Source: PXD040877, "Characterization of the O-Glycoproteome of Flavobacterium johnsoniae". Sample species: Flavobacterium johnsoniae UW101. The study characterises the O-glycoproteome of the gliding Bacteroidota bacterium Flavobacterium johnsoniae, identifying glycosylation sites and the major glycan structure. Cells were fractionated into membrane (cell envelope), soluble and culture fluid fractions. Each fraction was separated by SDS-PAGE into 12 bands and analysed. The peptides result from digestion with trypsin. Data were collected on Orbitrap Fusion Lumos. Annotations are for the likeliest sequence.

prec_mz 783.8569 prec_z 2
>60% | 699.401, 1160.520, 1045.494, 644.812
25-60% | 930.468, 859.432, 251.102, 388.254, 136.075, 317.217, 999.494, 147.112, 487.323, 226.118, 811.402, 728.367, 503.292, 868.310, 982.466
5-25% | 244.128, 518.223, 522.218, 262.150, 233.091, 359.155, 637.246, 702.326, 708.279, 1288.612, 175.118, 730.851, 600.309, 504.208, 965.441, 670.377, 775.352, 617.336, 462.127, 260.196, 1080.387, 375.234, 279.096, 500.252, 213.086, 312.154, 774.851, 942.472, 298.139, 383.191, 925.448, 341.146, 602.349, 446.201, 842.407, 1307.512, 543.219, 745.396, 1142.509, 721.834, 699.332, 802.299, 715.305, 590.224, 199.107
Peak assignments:
147.112,y1
260.196,y2
317.217,y3
388.254,y4
487.323,y5
602.349,y6
699.401,y7
859.432,y8
930.468,y9
1045.494,y10
1160.520,y11
1288.612,y12
644.812,y12^2
702.326,y13^2
279.096,b2
522.218,b4
637.246,b5
708.279,b6
868.310,b7
1080.387,b9
1307.512,b12
842.407,y8-NH3
1142.509,y11-H2O
504.208,b4-H2O
251.102,a2
774.851,p-H2O^2
213.086,int PD
244.128,int DK
312.154,int PDV
359.155,int DKD
383.191,int PDVA
462.127,int DDAC(+57.02)
136.075,immonium Y
775.352,p-H2O^2 M+1
First choice: YDKDDAC(+57.02)PDVAGLK (prob. 0.99)
Mods: carbamidomethylation on C7
Theoretical neutral mass: 1565.7032 Da
Protein match: OmpA/MotB domain protein (Fjoh_0697, A5FM39)
Residues: 227-240
Residues whose order the peaks leave open: none